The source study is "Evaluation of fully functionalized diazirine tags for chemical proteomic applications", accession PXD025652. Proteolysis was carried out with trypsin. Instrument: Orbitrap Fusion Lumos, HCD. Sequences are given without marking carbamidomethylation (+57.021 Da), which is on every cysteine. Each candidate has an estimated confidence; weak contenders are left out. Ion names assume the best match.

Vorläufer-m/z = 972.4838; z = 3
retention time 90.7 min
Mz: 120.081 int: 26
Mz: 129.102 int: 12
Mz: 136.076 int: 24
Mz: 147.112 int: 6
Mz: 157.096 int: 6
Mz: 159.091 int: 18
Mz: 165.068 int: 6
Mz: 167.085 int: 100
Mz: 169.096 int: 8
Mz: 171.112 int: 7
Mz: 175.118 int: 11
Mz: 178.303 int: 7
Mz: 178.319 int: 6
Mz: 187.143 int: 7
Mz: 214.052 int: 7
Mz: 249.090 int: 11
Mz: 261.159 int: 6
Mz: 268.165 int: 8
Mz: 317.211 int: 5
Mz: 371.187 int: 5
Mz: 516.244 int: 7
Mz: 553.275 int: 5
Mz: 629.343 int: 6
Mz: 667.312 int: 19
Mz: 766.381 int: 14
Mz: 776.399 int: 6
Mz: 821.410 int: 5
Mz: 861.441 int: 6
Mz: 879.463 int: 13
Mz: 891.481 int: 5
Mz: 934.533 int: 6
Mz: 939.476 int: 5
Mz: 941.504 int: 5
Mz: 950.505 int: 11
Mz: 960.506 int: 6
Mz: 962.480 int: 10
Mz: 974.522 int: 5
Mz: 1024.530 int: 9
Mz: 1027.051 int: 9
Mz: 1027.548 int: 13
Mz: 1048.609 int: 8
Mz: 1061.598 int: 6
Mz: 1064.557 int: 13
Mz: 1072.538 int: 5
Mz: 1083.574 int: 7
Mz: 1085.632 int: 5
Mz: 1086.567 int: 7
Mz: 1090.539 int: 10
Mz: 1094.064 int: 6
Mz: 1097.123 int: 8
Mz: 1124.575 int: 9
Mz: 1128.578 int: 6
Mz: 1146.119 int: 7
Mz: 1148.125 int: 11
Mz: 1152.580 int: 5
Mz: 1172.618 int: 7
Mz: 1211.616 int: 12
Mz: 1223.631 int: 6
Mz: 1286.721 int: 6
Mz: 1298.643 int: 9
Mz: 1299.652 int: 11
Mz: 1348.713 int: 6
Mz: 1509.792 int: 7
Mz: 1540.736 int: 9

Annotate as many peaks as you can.
175.118 (y1), 553.275 (y4), 667.312 (y5), 766.381 (y6), 879.463 (y7), 950.505 (y8), 1064.557 (y9), 1211.616 (y10), 1298.643 (y11), 1540.736 (y13), 249.090 (b2), 516.244 (b5), 776.399 (b7), 962.480 (b8), 1090.539 (b9), 861.441 (y7-H2O), 1072.538 (b9-H2O), 268.165 (int PAV), 120.081 (imm. F), 136.076 (imm. Y), 159.091 (imm. W), 1299.652 (y11 M+1)

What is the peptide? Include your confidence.
#1 TM(ox)PAVIFWQWVNQSFNALVNYTNR, probability 0.99